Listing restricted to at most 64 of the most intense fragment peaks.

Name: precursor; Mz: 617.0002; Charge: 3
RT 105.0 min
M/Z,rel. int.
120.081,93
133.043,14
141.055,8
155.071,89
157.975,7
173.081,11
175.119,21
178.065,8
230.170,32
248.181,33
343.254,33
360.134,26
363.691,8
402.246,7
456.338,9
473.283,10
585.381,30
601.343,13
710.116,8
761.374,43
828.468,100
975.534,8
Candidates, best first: {"(+229.16)-LLEAGDFIC(+57.02)QALNR": "99%"}
Monoisotopic mass: 1847.9767 Da
Error: +1.1 ppm
Intensity explained: 72%
Bonds covered: 10 of 13
From protein: Hydroxymethylglutaryl-CoA lyase, mitochondrial (Hmgcl, P38060)
Position in protein: 299-312
Measured neutral mass: 1847.979 Da
What each peak is: 120.081 [F immonium] | 133.043 [C(cam) immonium] | 175.119 [y1] | 230.170 [tag ion] | 343.254 [b1] | 360.134 [internal C(+57.02)QA] | 402.246 [y3] | 456.338 [b2] | 473.283 [y4] | 585.381 [b3] | 601.343 [y5] | 761.374 [y6] | 828.468 [b6] | 975.534 [b7]

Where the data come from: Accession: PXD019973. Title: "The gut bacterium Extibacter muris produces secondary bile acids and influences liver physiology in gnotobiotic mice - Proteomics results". The sample was obtained from Mus musculus. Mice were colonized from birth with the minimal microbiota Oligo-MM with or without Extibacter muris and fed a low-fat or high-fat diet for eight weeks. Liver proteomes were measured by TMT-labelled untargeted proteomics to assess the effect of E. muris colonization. Proteins were subjected to digestion with trypsin. Acquisition instrument: Q Exactive HF.